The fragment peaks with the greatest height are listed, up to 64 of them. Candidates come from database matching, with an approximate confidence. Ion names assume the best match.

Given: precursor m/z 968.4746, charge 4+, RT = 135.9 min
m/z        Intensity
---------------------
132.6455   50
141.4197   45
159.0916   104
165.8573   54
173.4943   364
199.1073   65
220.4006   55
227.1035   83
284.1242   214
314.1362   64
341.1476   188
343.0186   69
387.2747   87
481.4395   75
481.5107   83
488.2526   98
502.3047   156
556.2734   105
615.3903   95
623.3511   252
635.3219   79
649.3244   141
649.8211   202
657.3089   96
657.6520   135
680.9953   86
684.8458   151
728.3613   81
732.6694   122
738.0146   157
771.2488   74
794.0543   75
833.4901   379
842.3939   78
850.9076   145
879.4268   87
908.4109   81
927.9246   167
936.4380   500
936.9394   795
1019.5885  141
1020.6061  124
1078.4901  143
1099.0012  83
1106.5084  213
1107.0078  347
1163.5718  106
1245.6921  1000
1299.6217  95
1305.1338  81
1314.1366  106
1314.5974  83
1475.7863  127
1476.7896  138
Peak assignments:
- imm W, 159.0916
- internal PE-CO, 199.1073
- internal PE, 227.1035
- internal PAD, 284.1242
- internal PES, 314.1362
- internal PADG, 341.1476
- y3, 387.2747
- y4, 502.3047
- b10²⁺, 556.2734
- y5, 615.3903
- y11²⁺, 623.3511
- b11²⁺, 649.3244
- b11²⁺+i, 649.8211
- b12²⁺, 684.8458
- b13²⁺, 728.3613
- b22³⁺, 738.0146
- y7, 833.4901
- b16-NH3²⁺, 842.3939
- b16²⁺, 850.9076
- b17²⁺, 879.4268
- b27³⁺, 908.4109
- b18-NH3²⁺, 927.9246
- b18²⁺, 936.4380
- b18²⁺+i, 936.9394
- y9, 1019.5885
- b22²⁺, 1106.5084
- b22²⁺+i, 1107.0078
- y34³⁺, 1163.5718
- y11, 1245.6921
- y13, 1475.7863
- y13+i, 1476.7896
Rank 1: RPEAAK(+58.01)EEAAWASSSAGNPADGLATEPESVFALDVLR
Probability: 35%
Measured neutral mass: 3869.869 Da

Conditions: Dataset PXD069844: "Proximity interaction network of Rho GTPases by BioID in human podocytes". This one is from Homo sapiens. Sample details: material: immortalized podocytes, streptavidin pulldown; treatment: BioID bait Cdc42; genotype: wild type. Protease used: trypsin. Data acquired on Orbitrap Fusion.